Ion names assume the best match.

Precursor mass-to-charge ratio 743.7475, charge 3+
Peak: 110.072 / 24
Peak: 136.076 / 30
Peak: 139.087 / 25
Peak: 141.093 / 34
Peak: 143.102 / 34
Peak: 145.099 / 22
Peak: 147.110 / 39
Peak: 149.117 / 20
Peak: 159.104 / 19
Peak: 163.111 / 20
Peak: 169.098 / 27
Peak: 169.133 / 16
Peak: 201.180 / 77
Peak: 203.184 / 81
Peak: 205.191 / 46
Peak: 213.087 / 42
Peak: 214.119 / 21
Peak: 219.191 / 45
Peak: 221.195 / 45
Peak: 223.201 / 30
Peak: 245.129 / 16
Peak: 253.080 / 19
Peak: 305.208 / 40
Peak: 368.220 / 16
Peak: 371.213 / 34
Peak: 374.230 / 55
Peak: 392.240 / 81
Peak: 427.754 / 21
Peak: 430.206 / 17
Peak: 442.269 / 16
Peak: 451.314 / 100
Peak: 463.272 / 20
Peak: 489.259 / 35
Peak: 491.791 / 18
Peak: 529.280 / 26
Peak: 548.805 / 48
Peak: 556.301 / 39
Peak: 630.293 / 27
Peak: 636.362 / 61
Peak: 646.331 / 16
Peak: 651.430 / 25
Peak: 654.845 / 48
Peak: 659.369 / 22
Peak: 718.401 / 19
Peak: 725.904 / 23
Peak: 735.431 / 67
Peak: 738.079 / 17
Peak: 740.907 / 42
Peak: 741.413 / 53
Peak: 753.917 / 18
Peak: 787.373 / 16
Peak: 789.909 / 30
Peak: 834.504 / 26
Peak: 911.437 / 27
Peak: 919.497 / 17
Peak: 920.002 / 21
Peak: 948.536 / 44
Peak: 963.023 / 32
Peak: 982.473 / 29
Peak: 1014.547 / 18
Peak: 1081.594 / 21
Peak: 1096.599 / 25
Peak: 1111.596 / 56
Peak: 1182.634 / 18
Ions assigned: 451.314 y1+ +K(+304.21), 651.430 y3+ +LS, 1014.547 y6+ +PLD(+37.95), 1111.596 y7+ +P, 556.301 y7++, 1182.634 y8+ +A, 919.497 y14++, 392.240 b1+ +(+304.21)-S, 636.362 b3+ +PF, 735.431 b4+ +V, 834.504 b5+ +V, 948.536 b6+ +N, 787.373 y4-NH3+, 738.079 precursor-NH3+++, 305.208 whole tag, 920.002 y14++ M+1
Possible peptides:
1. (+304.21)-SPFVVNVAPPLDLSK(+304.21), carrying a calcium ion in place of two protons (+37.947 Da) at an undetermined site | 90%

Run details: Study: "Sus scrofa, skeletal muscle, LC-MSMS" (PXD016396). The analysed material came from Sus scrofa domesticus. Conditions of this sample: run type: fraction series; strain: Duroc x Landrace x Large White crossbred; material: longissimus dorsi skeletal muscle; multiplexed diets: control (1.31% lysine), lysine deficiency (0.83% lysine), lysine rescue, pooled reference; fraction: 8. The proteins underwent trypsin digestion. Fragment spectra were generated by HCD and measured on Orbitrap Fusion.